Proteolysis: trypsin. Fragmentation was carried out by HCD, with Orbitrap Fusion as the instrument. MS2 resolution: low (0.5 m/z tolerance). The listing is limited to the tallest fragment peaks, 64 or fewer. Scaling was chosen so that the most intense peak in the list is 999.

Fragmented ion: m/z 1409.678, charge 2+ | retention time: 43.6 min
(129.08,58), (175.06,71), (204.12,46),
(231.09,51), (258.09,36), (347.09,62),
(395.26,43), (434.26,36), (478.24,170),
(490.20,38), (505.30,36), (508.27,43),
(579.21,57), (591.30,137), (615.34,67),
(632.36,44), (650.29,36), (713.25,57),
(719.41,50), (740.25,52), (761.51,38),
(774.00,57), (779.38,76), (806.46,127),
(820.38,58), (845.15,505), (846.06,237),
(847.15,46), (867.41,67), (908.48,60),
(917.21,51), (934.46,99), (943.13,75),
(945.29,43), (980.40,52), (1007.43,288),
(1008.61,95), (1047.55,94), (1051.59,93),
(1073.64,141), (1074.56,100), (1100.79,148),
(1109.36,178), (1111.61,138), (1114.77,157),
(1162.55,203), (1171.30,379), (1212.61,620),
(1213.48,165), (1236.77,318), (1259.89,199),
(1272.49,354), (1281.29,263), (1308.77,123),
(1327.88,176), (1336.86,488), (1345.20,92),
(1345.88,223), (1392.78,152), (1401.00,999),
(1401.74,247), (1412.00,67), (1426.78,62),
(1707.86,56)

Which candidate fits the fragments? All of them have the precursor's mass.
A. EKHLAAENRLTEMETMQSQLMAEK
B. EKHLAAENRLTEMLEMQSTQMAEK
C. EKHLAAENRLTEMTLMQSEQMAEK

Option: A; peptide: EKHLAAENRLTEMETMQSQLMAEK.

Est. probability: 0.99
Interpreted peaks: 1401.00 prec-18^2, 1212.61 y21^2, 1336.86 b23^2, 1171.30 b20^2, 1272.49 b22^2 or y22-18^2, 1236.77 b21^2, 1281.29 y22^2, 1162.55 b10, 478.24 y4, 1114.77 b19^2, 1392.78 b12, 1111.61 y19-18^2, 591.30 y5, 806.46 y7, 934.46 y8, 1047.55 y9-18, 1345.20 y23^2, 779.38 b7, 943.13 b16^2, 1426.78 y12, 347.09 y3, 129.08 y1-18, 579.21 b5, 719.41 y6, 632.36 b6-18, 508.27 b4, 395.26 b3, 490.20 b4-18, 761.51 b7-18, 650.29 b6